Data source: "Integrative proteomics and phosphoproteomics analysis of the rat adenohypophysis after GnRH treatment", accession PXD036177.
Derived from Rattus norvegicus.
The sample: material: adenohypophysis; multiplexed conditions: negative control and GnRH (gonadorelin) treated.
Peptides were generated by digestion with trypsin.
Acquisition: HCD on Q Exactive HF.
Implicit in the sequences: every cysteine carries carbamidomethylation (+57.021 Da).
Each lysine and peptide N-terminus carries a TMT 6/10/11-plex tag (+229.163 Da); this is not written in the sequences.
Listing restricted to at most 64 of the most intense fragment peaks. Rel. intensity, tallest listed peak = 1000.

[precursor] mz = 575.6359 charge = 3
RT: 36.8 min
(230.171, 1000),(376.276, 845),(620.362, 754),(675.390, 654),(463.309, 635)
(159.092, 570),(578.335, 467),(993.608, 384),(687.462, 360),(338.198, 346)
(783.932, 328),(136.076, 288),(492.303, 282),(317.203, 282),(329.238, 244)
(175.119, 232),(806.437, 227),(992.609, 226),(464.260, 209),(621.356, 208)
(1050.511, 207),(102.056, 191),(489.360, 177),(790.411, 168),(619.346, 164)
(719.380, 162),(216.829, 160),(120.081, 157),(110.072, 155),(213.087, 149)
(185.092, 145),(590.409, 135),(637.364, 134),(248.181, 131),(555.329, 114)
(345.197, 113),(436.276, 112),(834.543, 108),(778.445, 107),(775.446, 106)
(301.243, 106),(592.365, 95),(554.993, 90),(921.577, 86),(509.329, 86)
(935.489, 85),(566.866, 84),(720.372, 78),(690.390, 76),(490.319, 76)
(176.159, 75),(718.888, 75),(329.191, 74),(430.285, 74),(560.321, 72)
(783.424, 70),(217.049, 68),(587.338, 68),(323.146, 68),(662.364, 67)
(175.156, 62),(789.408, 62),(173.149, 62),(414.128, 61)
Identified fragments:
- 376.276: y1 +K
- 463.309: y2 +S
- 578.335: y3 +D
- 675.390: y4 +P
- 338.198: y4++
- 790.411: y5 +D
- 329.238: b1 +V
- 492.303: b2 +Y
- 620.362: b3 +Q
- 806.437: b4 +W
- 935.489: b5 +E
- 1050.511: b6 +D
- 560.321: y3-H2O
- 329.191: y4-H2O++
- 789.408: b4-NH3
- 301.243: a1
- 592.365: a3
- 778.445: a4
- 185.092: DP-CO internal
- 213.087: DP internal
- 102.056: immonium E
- 136.076: immonium Y
- 159.092: immonium W
- 230.171: intact tag
Sequences that fit:
#1 VYQWEDPDSK (99%)
Modifications: only the fixed ones
Chemical formula: C73[13C]8H119N15[15N]2O24
Error: +2.1 ppm
Matched intensity: 59%
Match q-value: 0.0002
Species: Rattus norvegicus
Measured neutral mass: 1723.886 Da
Stretches of unproven order: none